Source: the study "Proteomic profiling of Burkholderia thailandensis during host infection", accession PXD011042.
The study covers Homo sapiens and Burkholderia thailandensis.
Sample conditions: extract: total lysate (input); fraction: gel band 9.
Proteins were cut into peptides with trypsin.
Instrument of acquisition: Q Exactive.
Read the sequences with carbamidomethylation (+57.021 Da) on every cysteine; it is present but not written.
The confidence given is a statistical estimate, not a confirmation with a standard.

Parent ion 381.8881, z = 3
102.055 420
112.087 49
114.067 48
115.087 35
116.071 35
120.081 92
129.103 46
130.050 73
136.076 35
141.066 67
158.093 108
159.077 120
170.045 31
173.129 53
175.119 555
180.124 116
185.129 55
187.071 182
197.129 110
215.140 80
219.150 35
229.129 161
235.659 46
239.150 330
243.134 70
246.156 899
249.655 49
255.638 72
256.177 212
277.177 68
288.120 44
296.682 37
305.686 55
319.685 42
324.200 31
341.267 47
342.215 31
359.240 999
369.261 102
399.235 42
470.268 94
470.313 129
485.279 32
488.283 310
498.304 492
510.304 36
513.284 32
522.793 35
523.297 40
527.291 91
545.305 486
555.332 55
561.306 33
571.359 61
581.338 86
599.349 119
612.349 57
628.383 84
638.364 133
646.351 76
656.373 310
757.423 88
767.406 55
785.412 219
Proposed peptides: {"VRLETGEIAR": "firm, 99%"}
Modifications: none
Monoisotopic mass: 1142.6408 Da
Error: +1.5 ppm
Matched intensity: 86%
Backbone bonds with an ion: 9 of 9
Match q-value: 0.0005
Source protein: Polyribonucleotide nucleotidyltransferase (pnp, Q2SZN9)
Residues: 18-27
Protein's organism: Burkholderia thailandensis
Measured neutral mass: 1142.642 Da
Residues whose order the peaks leave open: none
Peaks accounted for: {"y1": 175.119, "y2": 246.156, "y3": 359.240, "y3++": 180.124, "y4": 488.283, "y5": 545.305, "y6": 646.351, "y9++": 522.793, "b2": 256.177, "b3": 369.261, "b4": 498.304, "b4++": 249.655, "b5": 599.349, "b6": 656.373, "b7": 785.412, "y1-NH3": 158.093, "y2-NH3": 229.129, "y3-NH3": 342.215, "y4-H2O": 470.268, "y5-H2O": 527.291, "b2-NH3": 239.150, "b2-NH3++": 120.081, "b5-H2O": 581.338, "b6-H2O": 638.364, "b6-H2O++": 319.685, "b7-H2O": 767.406, "a3": 341.267, "a5": 571.359, "a7": 757.423, "internal TG-H2O": 141.066, "internal TG": 159.077, "internal IA": 185.129, "internal GE": 187.071, "internal LE-CO": 215.140, "internal LE": 243.134, "internal ETG": 288.120, "internal RLE": 399.235, "Imm-E": 102.055, "Imm-R-NH3": 112.087, "y9++ 13C": 523.297}